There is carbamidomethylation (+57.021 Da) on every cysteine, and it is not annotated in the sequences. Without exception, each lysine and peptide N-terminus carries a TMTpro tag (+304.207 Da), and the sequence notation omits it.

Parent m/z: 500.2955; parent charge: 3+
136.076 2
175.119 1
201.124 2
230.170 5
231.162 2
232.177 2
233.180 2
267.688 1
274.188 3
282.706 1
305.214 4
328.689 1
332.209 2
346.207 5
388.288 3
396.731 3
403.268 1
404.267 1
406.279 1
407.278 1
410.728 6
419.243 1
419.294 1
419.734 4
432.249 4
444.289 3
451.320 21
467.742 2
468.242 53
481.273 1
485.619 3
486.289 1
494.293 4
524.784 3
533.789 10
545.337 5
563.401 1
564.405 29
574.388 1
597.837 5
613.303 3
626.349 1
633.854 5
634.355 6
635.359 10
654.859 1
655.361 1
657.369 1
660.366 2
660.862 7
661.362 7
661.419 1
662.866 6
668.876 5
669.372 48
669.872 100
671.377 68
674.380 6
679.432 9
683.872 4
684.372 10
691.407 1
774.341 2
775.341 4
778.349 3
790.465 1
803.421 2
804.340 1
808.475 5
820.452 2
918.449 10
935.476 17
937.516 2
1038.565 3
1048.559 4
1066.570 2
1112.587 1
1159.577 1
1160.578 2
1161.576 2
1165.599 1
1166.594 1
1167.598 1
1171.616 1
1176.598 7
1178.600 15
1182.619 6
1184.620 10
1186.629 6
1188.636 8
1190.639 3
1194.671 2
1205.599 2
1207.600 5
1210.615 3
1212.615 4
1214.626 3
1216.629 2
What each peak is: 451.320 y1 +K, 564.405 y2 +L, 282.706 y2 2+, 679.432 y3 +D, 808.475 y4 +E, 937.516 y5 +E, 1038.565 y6 +T, 231.162 b1 2+ +R, 691.407 b3 +TE, 346.207 b3 2+, 820.452 b4 +E, 410.728 b4 2+, 935.476 b5 +D, 468.242 b5 2+, 1048.559 b6 +L, 524.784 b6 2+, 661.419 y3-H2O, 790.465 y4-H2O, 545.337 b2-NH3, 674.380 b3-NH3, 803.421 b4-NH3, 918.449 b5-NH3, 494.293 prec-H2O 3+, 305.214 whole tag
Sequences that fit:
#1 RTEEDLK 0.99
PTMs: only the fixed ones
Formula: C52[13C]14H113N13[15N]4O21
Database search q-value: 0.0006
Measured neutral mass: 1497.865 Da
Residues the ladder does not order: none

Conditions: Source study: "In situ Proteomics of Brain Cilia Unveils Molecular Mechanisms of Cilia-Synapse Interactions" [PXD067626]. The sample originates from Mus musculus. The sample: extract: streptavidin-enriched biotinylated proteins; fraction: fraction 3. Proteins were cut into peptides with trypsin. How were the ions fragmented? By HCD.